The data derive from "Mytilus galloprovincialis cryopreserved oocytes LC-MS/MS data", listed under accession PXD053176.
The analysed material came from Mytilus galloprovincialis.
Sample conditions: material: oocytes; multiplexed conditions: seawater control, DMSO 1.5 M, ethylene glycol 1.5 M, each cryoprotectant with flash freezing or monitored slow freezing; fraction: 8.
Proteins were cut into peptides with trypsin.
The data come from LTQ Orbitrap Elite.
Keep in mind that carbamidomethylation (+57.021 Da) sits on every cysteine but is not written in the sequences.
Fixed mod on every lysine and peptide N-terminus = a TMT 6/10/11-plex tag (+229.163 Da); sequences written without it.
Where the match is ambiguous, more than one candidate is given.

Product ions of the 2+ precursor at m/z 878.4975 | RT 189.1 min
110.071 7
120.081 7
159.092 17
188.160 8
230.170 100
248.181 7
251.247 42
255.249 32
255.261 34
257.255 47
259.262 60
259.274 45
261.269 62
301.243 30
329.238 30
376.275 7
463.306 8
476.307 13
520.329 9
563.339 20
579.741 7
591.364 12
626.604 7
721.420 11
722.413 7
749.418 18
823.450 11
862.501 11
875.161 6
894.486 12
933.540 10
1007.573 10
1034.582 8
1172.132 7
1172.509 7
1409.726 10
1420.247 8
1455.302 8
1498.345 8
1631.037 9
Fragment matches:
y1 +K 376.275
y2 +S 463.306
y3 +G 520.329
y4 +A 591.364
y5 +M 722.413
y6 +T 823.450
y7 +A 894.486
y8 +L 1007.573
b1 +V 329.238
b2 +F 476.307
b3 +S 563.339
b4 +W 749.418
b5 +L 862.501
b6 +A 933.540
b7 +T 1034.582
y11-H2O 1409.726
a1 301.243
a4 721.420
immonium F 120.081
immonium W 159.092
whole tag 230.170
First choice: VFSWLATMAGSK
Match confidence: 0.99
Modified residues: only the fixed ones
Formula: C76[13C]8H132N16[15N]2O20S
Error: +0.5 ppm
Bond coverage: 11 of 11
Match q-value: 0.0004